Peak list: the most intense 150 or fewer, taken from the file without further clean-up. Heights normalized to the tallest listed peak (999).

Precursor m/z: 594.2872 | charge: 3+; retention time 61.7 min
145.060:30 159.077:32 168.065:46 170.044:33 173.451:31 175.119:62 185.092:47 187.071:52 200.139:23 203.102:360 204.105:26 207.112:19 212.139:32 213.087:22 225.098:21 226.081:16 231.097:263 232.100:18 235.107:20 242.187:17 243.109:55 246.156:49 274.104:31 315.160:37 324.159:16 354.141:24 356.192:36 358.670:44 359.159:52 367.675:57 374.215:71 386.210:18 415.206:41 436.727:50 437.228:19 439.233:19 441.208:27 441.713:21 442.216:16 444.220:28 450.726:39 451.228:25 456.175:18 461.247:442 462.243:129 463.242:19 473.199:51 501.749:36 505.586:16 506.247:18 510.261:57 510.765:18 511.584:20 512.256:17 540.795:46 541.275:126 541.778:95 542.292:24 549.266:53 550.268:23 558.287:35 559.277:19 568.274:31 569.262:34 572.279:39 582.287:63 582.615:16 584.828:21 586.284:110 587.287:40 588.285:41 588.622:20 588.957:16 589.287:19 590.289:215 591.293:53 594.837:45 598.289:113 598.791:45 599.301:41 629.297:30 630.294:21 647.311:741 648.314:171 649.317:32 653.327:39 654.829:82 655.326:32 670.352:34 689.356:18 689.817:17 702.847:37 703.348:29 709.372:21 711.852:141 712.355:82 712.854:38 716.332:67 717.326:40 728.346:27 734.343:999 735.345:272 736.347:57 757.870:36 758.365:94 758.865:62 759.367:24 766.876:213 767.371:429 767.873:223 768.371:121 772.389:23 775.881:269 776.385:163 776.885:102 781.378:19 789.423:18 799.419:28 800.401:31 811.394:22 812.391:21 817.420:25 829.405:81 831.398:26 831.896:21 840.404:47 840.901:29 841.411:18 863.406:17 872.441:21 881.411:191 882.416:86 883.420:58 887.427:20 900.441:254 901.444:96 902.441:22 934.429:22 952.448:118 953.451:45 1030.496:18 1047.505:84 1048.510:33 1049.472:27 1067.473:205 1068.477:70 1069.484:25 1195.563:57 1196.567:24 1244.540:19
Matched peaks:
ion	m/z
y1	175.119
y2	246.156
y3	374.215
y4	461.247
y5	590.289
y6	647.311
y6^2	324.159
y7	734.343
y7^2	367.675
y8	881.411
y8^2	441.208
y9	952.448
y10	1067.473
y11	1195.563
y11^2	598.289
y12^2	654.829
y13^2	711.852
y14^2	775.881
y15^2	840.404
b2	231.097
b3	359.159
b4	473.199
b5	586.284
b7	829.405
b7^2	415.206
b8	900.441
b8^2	450.726
b9	1047.505
y4-NH3	444.220
y5-H2O	572.279
y6-H2O	629.297
y7-H2O	716.332
y7-H2O^2	358.670
y8-H2O	863.406
y9-H2O	934.429
y10-H2O	1049.472
y13-H2O^2	702.847
y14-H2O^2	766.876
y14-NH3^2	767.371
y15-H2O^2	831.398
b2-H2O	213.087
b4-NH3	456.175
b5-H2O	568.274
b5-NH3	569.262
b7-H2O	811.394
a2	203.102
a5	558.287
a8	872.441
precursor-H2O^3	588.285
SG internal	145.060
DA-CO internal	159.077
DA internal	187.071
FS-CO internal	207.112
FS internal	235.107
LK internal	242.187
QN internal	243.109
SGE internal	274.104
QNL internal	356.192
a2 13C	204.105
b2 13C	232.100
y8^2 13C	441.713
y8^2 13C2	442.216
b8^2 13C	451.228
b5 13C	587.287
precursor-H2O^3 13C	588.622
precursor-H2O^3 13C2	588.957
precursor-H2O^3 13C3	589.287
y5 13C	591.293
y11^2 13C	598.791
y6-H2O 13C	630.294
y6 13C	648.314
y6 13C2	649.317
y12^2 13C	655.326
y13-H2O^2 13C	703.348
y13^2 13C	712.355
y13^2 13C2	712.854
y7 13C	735.345
y7 13C2	736.347
y14-NH3^2 13C	767.873
y14-NH3^2 13C2	768.371
y14^2 13C	776.385
y14^2 13C2	776.885
b7-H2O 13C	812.391
y15-H2O^2 13C	831.896
y15^2 13C	840.901
y8 13C	882.416
y8 13C2	883.420
b8 13C	901.444
b8 13C2	902.441
y9 13C	953.451
b9 13C	1048.510
y10 13C	1068.477
y10 13C2	1069.484
y11 13C	1196.567
Candidate: TEQNLKDAFSGESQAR
ID confidence: firm
Modifications: none; Formula: C73H117N23O29; Calculated mass: 1779.8388 Da; Precursor mass error: +0.6 ppm; Intensity explained: 82%; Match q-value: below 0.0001

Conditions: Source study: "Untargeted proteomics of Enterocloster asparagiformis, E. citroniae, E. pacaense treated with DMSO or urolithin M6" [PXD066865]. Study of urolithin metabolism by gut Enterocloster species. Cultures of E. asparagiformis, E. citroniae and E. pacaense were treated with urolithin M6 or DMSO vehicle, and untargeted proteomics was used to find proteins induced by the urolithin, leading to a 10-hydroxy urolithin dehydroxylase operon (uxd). Sample conditions: material: cell lysate; treatment: vehicle (DMSO); time: 4 h. Digestion: trypsin. MS used: Orbitrap Fusion.